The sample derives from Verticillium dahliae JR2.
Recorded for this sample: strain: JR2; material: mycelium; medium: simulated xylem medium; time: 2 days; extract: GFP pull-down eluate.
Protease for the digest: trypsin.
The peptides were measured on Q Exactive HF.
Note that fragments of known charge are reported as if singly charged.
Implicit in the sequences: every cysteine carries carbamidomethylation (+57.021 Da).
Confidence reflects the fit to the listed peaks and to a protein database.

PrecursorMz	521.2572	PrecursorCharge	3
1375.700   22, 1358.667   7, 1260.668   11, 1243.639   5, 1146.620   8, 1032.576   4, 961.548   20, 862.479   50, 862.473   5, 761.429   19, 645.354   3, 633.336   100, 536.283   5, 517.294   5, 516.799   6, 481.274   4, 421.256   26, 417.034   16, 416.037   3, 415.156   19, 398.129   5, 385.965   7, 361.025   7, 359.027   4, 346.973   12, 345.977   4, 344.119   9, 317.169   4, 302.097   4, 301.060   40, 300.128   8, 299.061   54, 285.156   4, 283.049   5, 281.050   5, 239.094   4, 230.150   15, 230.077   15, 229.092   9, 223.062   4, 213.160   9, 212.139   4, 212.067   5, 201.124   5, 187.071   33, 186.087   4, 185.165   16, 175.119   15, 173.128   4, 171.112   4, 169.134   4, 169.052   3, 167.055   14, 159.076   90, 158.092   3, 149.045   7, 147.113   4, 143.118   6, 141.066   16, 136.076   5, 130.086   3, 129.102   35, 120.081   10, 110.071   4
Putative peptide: DADNNAVTKPDFVR 0.99
Modifications: none
Formula: C66H104N20O24
Theoretical neutral mass: 1560.7532 Da
Bonds covered: 11 of 13
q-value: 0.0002
From protein: Cupin type-1 domain-containing protein (BJF96_g6168, A0A2J8DTG0)
Taxon: Verticillium dahliae
Precursor neutral mass: 1560.750 Da
Residues the ladder does not order: D1-A2, F12-V13
Assignments:
1375.700   22 [y12+], 1358.667   7 [y12-NH3+], 1260.668   11 [y11+], 1243.639   5 [y11-NH3+], 1146.620   8 [y10+], 1032.576   4 [y9+], 961.548   20 [y8+], 862.479   50 [y7+], 862.473   5 [n/a], 761.429   19 [y6+], 645.354   3 [n/a], 633.336   100 [y5+], 536.283   5 [y4+], 517.294   5 [n/a], 516.799   6 [y9++], 481.274   4 [y8++], 421.256   26 [y3+], 417.034   16 [n/a], 416.037   3 [n/a], 415.156   19 [ADNN internal], 398.129   5 [b4-H2O+], 385.965   7 [n/a], 361.025   7 [n/a], 359.027   4 [n/a], 346.973   12 [n/a], 345.977   4 [n/a], 344.119   9 [DNN internal], 317.169   4 [y5++], 302.097   4 [b3+], 301.060   40 [n/a], 300.128   8 [NNA internal], 299.061   54 [n/a], 285.156   4 [NAV internal], 283.049   5 [n/a], 281.050   5 [n/a], 239.094   4 [n/a], 230.150   15 [TK internal], 230.077   15 [DN internal], 229.092   9 [NN internal], 223.062   4 [n/a], 213.160   9 [n/a], 212.139   4 [TK-H2O internal], 212.067   5 [n/a], 201.124   5 [VT internal], 187.071   33 [b2+], 186.087   4 [NA internal], 185.165   16 [n/a], 175.119   15 [y1+], 173.128   4 [VT-CO internal], 171.112   4 [AV internal], 169.134   4 [n/a], 169.052   3 [n/a], 167.055   14 [n/a], 159.076   90 [a2+], 158.092   3 [y1-NH3+], 149.045   7 [n/a], 147.113   4 [n/a], 143.118   6 [AV-CO internal], 141.066   16 [n/a], 136.076   5 [n/a], 130.086   3 [n/a], 129.102   35 [n/a], 120.081   10 [Imm-F], 110.071   4 [n/a]